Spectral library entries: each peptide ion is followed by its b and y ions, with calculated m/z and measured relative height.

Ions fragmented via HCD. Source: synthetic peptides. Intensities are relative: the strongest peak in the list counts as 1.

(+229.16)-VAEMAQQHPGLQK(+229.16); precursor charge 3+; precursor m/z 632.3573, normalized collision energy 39
252.671 <0.03> (y_2++)
309.213 <0.03> (y_3++)
329.239 <0.35> (b_1)
376.276 <0.71> (y_1)
386.250 <0.55> (y_5++)
400.276 <0.21> (b_2)
454.779 <0.04> (y_6++)
504.334 <0.42> (y_2)
529.318 <0.57> (b_3)
562.790 <0.04> (b_8++)
617.418 <0.16> (y_3)
639.827 <0.02> (b_10++)
660.359 <0.50> (b_4)
674.440 <0.40> (y_4)
731.396 <0.40> (b_5)
771.493 <1.00> (y_5)
859.455 <0.36> (b_6)
908.552 <0.02> (y_6)
987.513 <0.28> (b_7)
1124.572 <0.02> (b_8)

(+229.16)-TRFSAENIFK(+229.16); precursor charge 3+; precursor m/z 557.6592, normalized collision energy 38
244.163 <0.07> (b_2++)
262.176 <0.03> (y_2++)
317.697 <0.01> (b_3++)
331.218 <0.01> (b_1)
361.213 <0.05> (b_4++)
376.276 <0.56> (y_1)
396.732 <0.05> (b_5++)
461.253 <0.34> (b_6++)
487.319 <0.02> (b_2)
518.275 <0.62> (b_7++)
523.344 <1.00> (y_2)
574.817 <0.20> (b_8++)
636.428 <0.16> (y_3)
648.351 <0.05> (b_9++)
670.880 <0.01> (y_9++)
750.471 <0.16> (y_4)
792.457 <0.03> (b_5)
879.514 <0.02> (y_5)
921.499 <0.08> (b_6)
950.551 <0.02> (y_6)
1035.542 <0.15> (b_7)
1037.583 <0.03> (y_7)
1148.626 <0.03> (b_8)
1184.651 <0.01> (y_8)
1295.695 <0.02> (b_9)

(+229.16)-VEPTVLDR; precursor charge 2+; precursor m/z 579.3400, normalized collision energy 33
175.119 <1.00> (y_1)
290.146 <0.04> (y_2)
329.239 <0.26> (b_1)
403.230 <0.04> (y_3)
458.281 <0.53> (b_2)
502.298 <0.01> (y_4)
656.382 <0.24> (b_4)
700.399 <0.49> (y_6)
755.450 <0.35> (b_5)
829.441 <0.25> (y_7)
868.534 <0.14> (b_6)
983.561 <0.57> (b_7)

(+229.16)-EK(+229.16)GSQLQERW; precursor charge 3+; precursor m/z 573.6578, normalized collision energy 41
205.097 <0.11> (y_1)
358.739 <0.07> (b_2++)
359.213 <0.21> (b_1)
361.198 <0.24> (y_2)
387.250 <0.06> (b_3++)
430.766 <0.24> (b_4++)
490.241 <0.05> (y_3)
494.795 <1.00> (b_5++)
551.337 <0.43> (b_6++)
615.366 <0.34> (b_7++)
618.299 <0.09> (y_4)
679.888 <0.23> (b_8++)
680.880 <0.21> (y_9++)
731.383 <0.11> (y_5)
859.442 <0.06> (y_6)
988.583 <0.05> (b_5)
1003.496 <0.12> (y_8)
1101.667 <0.02> (b_6)

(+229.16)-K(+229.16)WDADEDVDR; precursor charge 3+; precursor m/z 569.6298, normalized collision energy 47
175.119 <1.00> (y_1)
290.146 <0.07> (y_2)
294.218 <0.06> (b_1++)
387.257 <0.02> (b_2++)
389.214 <0.48> (y_3)
444.771 <0.36> (b_3++)
480.289 <0.04> (b_4++)
504.241 <0.11> (y_4)
537.803 <0.32> (b_5++)
587.428 <0.03> (b_1)
602.324 <0.06> (b_6++)
633.284 <0.23> (y_5)
659.838 <0.14> (b_7++)
748.311 <0.04> (y_6)
819.348 <0.17> (y_7)
888.534 <0.01> (b_3)
934.375 <0.04> (y_8)
1120.454 <0.04> (y_9)

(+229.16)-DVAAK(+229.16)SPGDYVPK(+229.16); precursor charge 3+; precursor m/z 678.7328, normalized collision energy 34
237.168 <0.02> (y_2++)
345.197 <0.20> (b_1)
376.276 <0.07> (y_1)
444.266 <0.09> (b_2)
472.302 <0.16> (b_5++)
473.328 <1.00> (y_2)
515.303 <0.08> (b_3)
515.818 <0.26> (b_6++)
572.397 <0.07> (y_3)
586.340 <0.06> (b_4)
592.856 <0.03> (b_8++)
650.369 <0.65> (b_9++)
724.929 <0.02> (y_9++)
731.901 <0.17> (b_10++)
735.460 <0.17> (y_4)
760.448 <0.03> (y_10++)
781.435 <0.15> (b_11++)
795.966 <0.04> (y_11++)
845.501 <0.04> (y_12++)
850.487 <0.02> (y_5)
907.509 <0.01> (y_6)
943.598 <0.02> (b_5)
1004.561 <0.06> (y_7)
1030.630 <0.02> (b_6)
1091.593 <0.03> (y_8)
1299.731 <0.01> (b_9)

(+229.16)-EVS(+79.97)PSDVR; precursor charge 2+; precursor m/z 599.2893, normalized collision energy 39
175.119 <0.21> (y_1)
274.187 <1.00> (y_2)
359.213 <0.15> (b_1)
389.214 <0.02> (y_3)
458.281 <0.06> (b_2)
573.299 <0.12> (y_5)
924.391 <0.02> (b_6)

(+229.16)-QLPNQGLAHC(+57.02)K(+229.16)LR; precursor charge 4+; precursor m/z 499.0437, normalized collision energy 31
175.119 <0.10> (y_1)
314.855 <0.06> (y_5+++)
323.234 <0.01> (y_3++)
338.534 <0.06> (y_6+++)
358.229 <0.41> (b_1)
376.229 <0.02> (y_7+++)
395.236 <0.04> (y_8+++)
403.249 <0.06> (y_4++)
437.922 <0.01> (y_9+++)
471.313 <1.00> (b_2)
471.779 <0.22> (y_5++)
507.297 <0.52> (y_6++)
508.287 <0.14> (y_11+++)
563.839 <0.21> (y_7++)
592.350 <0.89> (y_8++)
607.019 <0.01> (b_12+++)
656.379 <0.29> (y_9++)
682.409 <0.18> (b_4)
713.401 <0.19> (y_10++)
761.927 <0.05> (y_11++)
805.492 <0.01> (y_4)
810.467 <0.01> (b_5)
867.489 <0.05> (b_6)

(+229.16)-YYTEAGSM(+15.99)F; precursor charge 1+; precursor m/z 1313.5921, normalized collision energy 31
313.122 <0.02> (y_2)
393.234 <0.51> (b_1)
400.154 <0.01> (y_3)
528.212 <0.02> (y_5)
556.297 <0.49> (b_2)
657.345 <0.42> (b_3)
786.387 <1.00> (b_4)
857.424 <0.62> (b_5)
914.446 <0.45> (b_6)
1001.478 <0.49> (b_7)
1148.513 <0.03> (b_8)

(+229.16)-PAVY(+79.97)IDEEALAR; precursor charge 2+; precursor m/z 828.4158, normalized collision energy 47
175.119 <1.00> (y_1)
246.156 <0.22> (y_2)
327.223 <0.05> (b_1)
359.240 <0.16> (y_3)
398.260 <0.73> (b_2)
430.277 <0.41> (y_4)
497.328 <0.61> (b_3)
559.320 <0.24> (y_5)
688.362 <0.37> (y_6)
740.358 <0.28> (b_4)
803.389 <0.03> (y_7)
853.442 <0.07> (b_5)
916.473 <0.04> (y_8)
968.469 <0.16> (b_6)
1097.512 <0.05> (b_7)
1226.554 <0.02> (b_8)

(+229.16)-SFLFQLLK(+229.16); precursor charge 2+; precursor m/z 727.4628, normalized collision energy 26
317.202 <0.33> (b_1)
376.276 <1.00> (y_1)
464.271 <0.27> (b_2)
489.360 <0.46> (y_2)
577.355 <0.52> (b_3)
602.444 <0.35> (y_3)
724.423 <0.24> (b_4)
730.502 <0.36> (y_4)
852.482 <0.17> (b_5)
877.571 <0.39> (y_5)
965.566 <0.23> (b_6)
990.655 <0.11> (y_6)
1078.650 <0.12> (b_7)

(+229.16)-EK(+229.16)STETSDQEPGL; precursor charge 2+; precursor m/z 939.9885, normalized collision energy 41
132.102 <0.03> (y_1)
189.123 <0.15> (y_2)
286.176 <0.58> (y_3)
359.213 <0.09> (b_1)
567.824 <0.11> (b_6++)
611.340 <0.09> (b_7++)
668.853 <1.00> (b_8++)
716.471 <0.08> (b_2)
732.883 <0.19> (b_9++)
797.404 <0.06> (b_10++)
803.503 <0.06> (b_3)
904.550 <0.04> (b_4)
1033.593 <0.09> (b_5)
1134.641 <0.03> (b_6)
1221.673 <0.01> (b_7)
1336.700 <0.16> (b_8)
1464.758 <0.03> (b_9)

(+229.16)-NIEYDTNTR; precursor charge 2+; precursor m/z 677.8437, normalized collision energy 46
175.119 <0.73> (y_1)
276.167 <0.18> (y_2)
344.213 <1.00> (b_1)
390.210 <0.11> (y_3)
457.297 <0.47> (b_2)
491.257 <0.92> (y_4)
586.340 <0.76> (b_3)
606.284 <0.06> (y_5)
749.403 <0.13> (b_4)
769.348 <0.15> (y_6)
864.430 <0.43> (b_5)
898.390 <0.09> (y_7)
965.478 <0.03> (b_6)
1011.474 <0.06> (y_8)